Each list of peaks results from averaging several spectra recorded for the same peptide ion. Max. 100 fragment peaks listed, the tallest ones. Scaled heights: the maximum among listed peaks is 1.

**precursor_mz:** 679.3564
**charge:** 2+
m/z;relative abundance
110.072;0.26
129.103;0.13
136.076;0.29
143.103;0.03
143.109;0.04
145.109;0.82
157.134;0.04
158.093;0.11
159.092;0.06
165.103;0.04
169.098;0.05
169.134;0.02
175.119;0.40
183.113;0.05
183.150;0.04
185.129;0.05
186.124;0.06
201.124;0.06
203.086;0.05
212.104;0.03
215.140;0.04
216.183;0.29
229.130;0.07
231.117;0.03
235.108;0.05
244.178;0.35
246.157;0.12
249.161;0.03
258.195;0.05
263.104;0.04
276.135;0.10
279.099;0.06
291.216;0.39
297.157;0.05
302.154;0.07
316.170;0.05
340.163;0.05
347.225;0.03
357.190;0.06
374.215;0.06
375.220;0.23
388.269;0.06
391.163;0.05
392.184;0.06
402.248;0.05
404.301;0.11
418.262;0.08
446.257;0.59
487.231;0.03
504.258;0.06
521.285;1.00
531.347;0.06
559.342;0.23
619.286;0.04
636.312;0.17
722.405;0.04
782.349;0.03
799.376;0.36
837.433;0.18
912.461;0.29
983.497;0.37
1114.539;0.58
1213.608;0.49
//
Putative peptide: [+144.1021]-VMALYDFQAR
Estimated confidence: 0.99
Formula: C59[13C]3H96N15[15N]O16S
Explained intensity: 76%
Assignments: y4 (521.285) | cleaved tag (145.109) | b3 (446.257) | y9 (1114.539) | y1 (175.119) | y8 (983.497) | y6 (799.376) | b1 (244.178) | y7 (912.461) | a1 (216.183) | immonium Y (136.076) | b2 (375.220) | b4 (559.342) | b6 (837.433) | y5 (636.312) | y2 (246.157) | y1-NH3 (158.093) | int(FQ) (276.135) | a3 (418.262) | y2-NH3 (229.130) | int(LYD) (392.184) | y4-NH3 (504.258) | a4 (531.347) | y3-NH3 (357.190) | int(YD) (279.099) | y3 (374.215) | int(MA) (203.086) | int(DF-CO) (235.108) | int(MAL) (316.170) | int(AL) (185.129) | int(DFQ) (391.163) | y5-NH3 (619.286) | int(DF) (263.104) | int(AL-CO) (157.134) | b5 (722.405) | a2 (347.225) | y6-NH3 (782.349)

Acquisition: This sample is of Plasmodium falciparum origin. The fragments were produced by HCD.